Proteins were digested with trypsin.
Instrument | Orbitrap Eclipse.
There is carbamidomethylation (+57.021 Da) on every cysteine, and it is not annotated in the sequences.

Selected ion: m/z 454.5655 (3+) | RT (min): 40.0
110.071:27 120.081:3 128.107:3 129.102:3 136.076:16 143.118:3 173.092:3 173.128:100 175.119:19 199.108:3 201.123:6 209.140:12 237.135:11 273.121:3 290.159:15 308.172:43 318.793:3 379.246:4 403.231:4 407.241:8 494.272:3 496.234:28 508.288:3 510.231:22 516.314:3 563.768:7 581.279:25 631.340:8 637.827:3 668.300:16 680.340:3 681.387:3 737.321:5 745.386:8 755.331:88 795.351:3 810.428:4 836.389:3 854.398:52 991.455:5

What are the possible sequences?
  SLGLHVSSAGYDR | 99%

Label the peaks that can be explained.
  175.119 y1
  510.231 y4
  668.300 y6
  755.331 y7
  854.398 y8
  991.455 y9
  496.234 y9++
  637.827 y12++
  201.123 b2
  508.288 b5
  273.121 y2-NH3
  737.321 y7-H2O
  836.389 y8-H2O
  173.128 a2
  209.140 int HV-CO
  237.135 int HV
  308.172 int GLH
  407.241 int GLHV
  110.071 imm(H)
  136.076 imm(Y)

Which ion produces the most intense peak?
For m/z 173.128, the assignment is a2: the first 2 residues (SL), charge 1+, minus CO.

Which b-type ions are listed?
b2 and b5.